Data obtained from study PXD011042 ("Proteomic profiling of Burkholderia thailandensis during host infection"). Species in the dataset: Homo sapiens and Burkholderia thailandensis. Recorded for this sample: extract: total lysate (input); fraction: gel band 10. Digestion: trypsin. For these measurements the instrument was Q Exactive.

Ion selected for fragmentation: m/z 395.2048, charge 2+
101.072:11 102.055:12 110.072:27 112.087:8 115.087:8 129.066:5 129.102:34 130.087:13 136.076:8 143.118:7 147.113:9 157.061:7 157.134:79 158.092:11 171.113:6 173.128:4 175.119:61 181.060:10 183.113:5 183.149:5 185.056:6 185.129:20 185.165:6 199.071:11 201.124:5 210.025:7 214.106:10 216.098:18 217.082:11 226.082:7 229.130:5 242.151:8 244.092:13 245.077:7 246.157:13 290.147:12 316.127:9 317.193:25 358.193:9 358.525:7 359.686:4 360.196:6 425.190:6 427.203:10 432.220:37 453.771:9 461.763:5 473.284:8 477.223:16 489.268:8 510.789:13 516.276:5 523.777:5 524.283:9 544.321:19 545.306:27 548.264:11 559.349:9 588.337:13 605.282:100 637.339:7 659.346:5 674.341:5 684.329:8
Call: ALGAC(+57.02)AAR (firm, 99%)
Modified residues: carbamidomethylation on C5 | Chemical formula: C31H56N12O10S | Mass error: -1.6 ppm | From protein: Amino acid adenylation domain protein (C7S16_0597, A0AAW9D4U0) | Location: 1613-1620 | Taxon: Burkholderia thailandensis | Precursor neutral mass: 788.395 Da | Order not fixed by the main ion series: none
What each peak is: 112.087 is immonium R-NH3, 157.134 is a2+, 158.092 is y1-NH3+, 175.119 is y1+, 185.129 is b2+, 229.130 is y2-NH3+, 242.151 is b3+, 246.157 is y2+, 317.193 is y3+, 359.686 is y7++, 477.223 is y4+, 548.264 is y5+, 605.282 is y6+